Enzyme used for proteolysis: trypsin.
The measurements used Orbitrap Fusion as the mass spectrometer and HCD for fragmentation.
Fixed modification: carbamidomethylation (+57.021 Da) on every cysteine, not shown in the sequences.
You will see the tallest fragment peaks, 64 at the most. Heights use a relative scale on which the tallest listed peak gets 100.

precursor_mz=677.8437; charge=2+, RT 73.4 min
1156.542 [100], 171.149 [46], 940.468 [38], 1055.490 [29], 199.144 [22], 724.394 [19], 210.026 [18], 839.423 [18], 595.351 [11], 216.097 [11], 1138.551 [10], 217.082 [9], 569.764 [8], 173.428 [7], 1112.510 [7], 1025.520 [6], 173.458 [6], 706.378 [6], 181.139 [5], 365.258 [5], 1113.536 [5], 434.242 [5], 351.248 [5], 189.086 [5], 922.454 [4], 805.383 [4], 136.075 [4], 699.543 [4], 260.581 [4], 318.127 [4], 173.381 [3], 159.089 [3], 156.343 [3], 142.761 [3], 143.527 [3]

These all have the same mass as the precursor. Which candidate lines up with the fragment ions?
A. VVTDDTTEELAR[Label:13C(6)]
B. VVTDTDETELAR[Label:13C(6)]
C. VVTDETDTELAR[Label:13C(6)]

Answer: B

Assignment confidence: almost certain, 99%
Assigned peaks:
mz,ion
171.149,a(2)
181.139,y(1)
189.086,int TD-CO
199.144,b(2)
217.082,int TD
365.258,y(3)
569.764,y(10)-H2O^2+
595.351,y(5)
706.378,y(6)-H2O
724.394,y(6)
839.423,y(7)
922.454,y(8)-H2O
940.468,y(8)
1055.490,y(9)
1156.542,y(10)